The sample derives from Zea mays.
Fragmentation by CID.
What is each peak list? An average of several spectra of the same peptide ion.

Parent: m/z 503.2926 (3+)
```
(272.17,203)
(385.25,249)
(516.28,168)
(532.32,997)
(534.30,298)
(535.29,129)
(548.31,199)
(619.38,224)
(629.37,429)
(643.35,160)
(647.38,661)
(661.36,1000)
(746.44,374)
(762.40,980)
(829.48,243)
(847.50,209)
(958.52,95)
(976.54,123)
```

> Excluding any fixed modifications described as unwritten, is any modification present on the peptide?
Nope.

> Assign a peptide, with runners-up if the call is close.
VPHLSIVTEFLPR (firm, 99%)

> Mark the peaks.
mz,ion
272.17,y2
385.25,y3
532.32,y4
661.36,y5
762.40,y6
534.30,b5
647.38,b6
746.44,b7
847.50,b8
976.54,b9
643.35,y5-H2O
516.28,b5-H2O
629.37,b6-H2O
829.48,b8-H2O
958.52,b9-H2O
619.38,a6
548.31,int PHLSI
535.29,b5 M+1